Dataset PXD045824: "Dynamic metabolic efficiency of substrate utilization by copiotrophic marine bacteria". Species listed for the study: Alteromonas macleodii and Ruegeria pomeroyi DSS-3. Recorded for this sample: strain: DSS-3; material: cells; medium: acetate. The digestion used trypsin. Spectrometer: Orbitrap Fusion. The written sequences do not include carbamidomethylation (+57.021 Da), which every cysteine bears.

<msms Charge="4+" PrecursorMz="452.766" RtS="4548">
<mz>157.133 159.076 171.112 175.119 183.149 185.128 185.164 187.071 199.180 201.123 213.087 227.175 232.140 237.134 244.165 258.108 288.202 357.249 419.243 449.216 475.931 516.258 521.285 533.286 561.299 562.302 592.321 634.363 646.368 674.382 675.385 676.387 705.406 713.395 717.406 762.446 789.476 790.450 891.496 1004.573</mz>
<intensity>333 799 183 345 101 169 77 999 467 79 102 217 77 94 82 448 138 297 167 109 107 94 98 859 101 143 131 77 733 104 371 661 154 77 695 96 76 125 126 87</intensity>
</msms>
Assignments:
b2 171.112
y3 357.249
y12^3 475.931
b6 634.363
y12^2 713.395
y6 762.446
y7 891.496
y8 1004.573
Possible peptides: {"VAIVHNGIIENYKPIK": "90%"}
Elemental formula: C84H138N22O22 | Intensity explained: 10% | Backbone bonds with an ion: 7 of 15 | From protein: Glutamine--fructose-6-phosphate aminotransferase [isomerizing] (glmS, Q5LL87) | Protein's organism: Ruegeria pomeroyi | Observed mass: 1807.035 Da | Stretches of unproven order: V1-A2, I3-V4, H5-N6, G7-I8, N11-K13, P14-K16
Likely co-fragmented peptide: DAALNMLR, 2+, precursor 452.24. Ions: y1 175.119, b2 187.071, b3 258.108, y2 288.202, y3 419.243, y4 533.286, y5 646.368, y6 717.406